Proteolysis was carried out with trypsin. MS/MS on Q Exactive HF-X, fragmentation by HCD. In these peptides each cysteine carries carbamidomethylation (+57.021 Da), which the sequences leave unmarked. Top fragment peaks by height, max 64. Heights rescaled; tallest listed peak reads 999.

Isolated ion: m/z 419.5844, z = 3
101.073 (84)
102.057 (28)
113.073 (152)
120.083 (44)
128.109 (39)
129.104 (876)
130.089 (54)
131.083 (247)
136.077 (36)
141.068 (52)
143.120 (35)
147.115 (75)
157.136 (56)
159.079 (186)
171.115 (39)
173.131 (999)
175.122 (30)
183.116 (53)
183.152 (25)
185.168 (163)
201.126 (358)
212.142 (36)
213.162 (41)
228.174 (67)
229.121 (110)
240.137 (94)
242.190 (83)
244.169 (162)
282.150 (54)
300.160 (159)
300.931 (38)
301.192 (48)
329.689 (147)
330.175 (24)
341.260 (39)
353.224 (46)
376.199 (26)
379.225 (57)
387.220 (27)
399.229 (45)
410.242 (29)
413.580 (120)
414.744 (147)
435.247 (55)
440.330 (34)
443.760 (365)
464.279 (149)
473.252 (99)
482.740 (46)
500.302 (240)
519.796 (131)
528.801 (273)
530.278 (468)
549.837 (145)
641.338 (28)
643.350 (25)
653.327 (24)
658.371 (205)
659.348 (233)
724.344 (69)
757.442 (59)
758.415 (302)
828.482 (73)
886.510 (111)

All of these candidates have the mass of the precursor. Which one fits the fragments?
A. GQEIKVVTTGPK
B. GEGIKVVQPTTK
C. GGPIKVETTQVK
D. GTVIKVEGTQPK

Select D (GTVIKVEGTQPK). Matched b and y ion counts: 3 for A, 1 for B, 1 for C and 10 for D.

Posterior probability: 0.99
Assigned peaks:
101.073 imm. Q
102.057 imm. E
129.104 y1-H2O
130.089 y1-NH3
131.083 a2
141.068 b2-H2O
147.115 y1
159.079 b2
240.137 b3-H2O
244.169 y2
330.175 y6^2+
341.260 VIK internal
353.224 b4-H2O
413.580 precursor-H2O^3+
435.247 y8-NH3^2+
440.330 VIKV internal
443.760 y8^2+
500.302 y9^2+
549.837 y10^2+
641.338 y6-H2O
659.348 y6
758.415 y7
886.510 y8
Apparently also in the isolation window: TVEVAVKGPGSGR/3 at m/z 419.58, with y1 175.122, b2 201.126, y4 376.199, y5 473.252, y6 530.278, y7 658.371, y8 757.442, y9 828.482